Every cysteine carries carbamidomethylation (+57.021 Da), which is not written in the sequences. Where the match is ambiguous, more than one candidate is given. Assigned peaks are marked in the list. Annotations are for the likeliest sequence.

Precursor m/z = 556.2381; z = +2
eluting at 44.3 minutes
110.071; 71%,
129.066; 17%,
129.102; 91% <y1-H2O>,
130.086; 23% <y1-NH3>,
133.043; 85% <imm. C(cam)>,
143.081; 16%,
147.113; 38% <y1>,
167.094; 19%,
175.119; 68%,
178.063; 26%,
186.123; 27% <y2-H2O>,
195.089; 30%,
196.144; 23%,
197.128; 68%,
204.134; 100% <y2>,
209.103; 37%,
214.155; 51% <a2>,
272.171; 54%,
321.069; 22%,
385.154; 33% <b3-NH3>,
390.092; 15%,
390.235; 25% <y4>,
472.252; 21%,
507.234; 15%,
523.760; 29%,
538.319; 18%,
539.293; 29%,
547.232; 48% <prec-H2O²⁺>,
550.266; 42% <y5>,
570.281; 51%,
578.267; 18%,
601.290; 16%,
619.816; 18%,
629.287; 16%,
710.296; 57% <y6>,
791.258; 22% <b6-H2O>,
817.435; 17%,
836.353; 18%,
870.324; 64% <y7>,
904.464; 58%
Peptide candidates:
  QLCCCSVGK [0.98]
Modifications: only the fixed ones; Elemental formula: C42H74N14O15S3; Monoisotopic mass: 1110.4620 Da; Matched intensity: 47%; Backbone bonds with an ion: 6 of 8

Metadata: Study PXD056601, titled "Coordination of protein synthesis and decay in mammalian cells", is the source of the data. The analysed material came from Mus musculus. Digested with trypsin. Instrument: Orbitrap Exploris 480; fragmentation: HCD.